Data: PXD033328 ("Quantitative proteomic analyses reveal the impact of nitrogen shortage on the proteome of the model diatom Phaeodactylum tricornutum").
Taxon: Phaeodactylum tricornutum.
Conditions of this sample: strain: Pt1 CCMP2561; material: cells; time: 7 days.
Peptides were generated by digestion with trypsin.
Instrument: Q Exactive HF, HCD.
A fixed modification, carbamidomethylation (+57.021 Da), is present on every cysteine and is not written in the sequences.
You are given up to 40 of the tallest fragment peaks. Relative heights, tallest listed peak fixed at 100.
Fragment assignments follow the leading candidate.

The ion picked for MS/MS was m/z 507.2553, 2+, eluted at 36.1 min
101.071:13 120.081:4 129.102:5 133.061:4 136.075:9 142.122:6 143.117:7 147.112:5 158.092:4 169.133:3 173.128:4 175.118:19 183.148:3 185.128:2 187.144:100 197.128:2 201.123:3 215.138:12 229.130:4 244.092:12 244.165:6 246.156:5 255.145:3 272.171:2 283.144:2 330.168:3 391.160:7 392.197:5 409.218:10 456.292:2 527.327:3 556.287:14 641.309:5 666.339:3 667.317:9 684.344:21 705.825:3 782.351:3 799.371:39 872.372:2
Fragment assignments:
101.071 → immonium Q
120.081 → immonium F
136.075 → immonium Y
158.092 → y1-NH3
175.118 → y1
187.144 → a2
197.128 → b2-H2O
215.138 → b2
229.130 → y2-NH3
244.092 → int. DQ
246.156 → y2
330.168 → b3
391.160 → int. DQF
409.218 → y3
556.287 → y4
667.317 → y5-NH3
684.344 → y5
782.351 → y6-NH3
799.371 → y6
Peptide candidates:
#1 TLDQFYAR, probability 99%
Calculated mass: 1012.4978 Da
Mass error: -1.7 ppm
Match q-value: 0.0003
Protein match: Vacuolar proton pump subunit B (PHATRDRAFT_24978, B7FQQ8)
Position in protein: 484-491
Neutral mass: 1012.496 Da
Order not fixed by the main ion series: T1-L2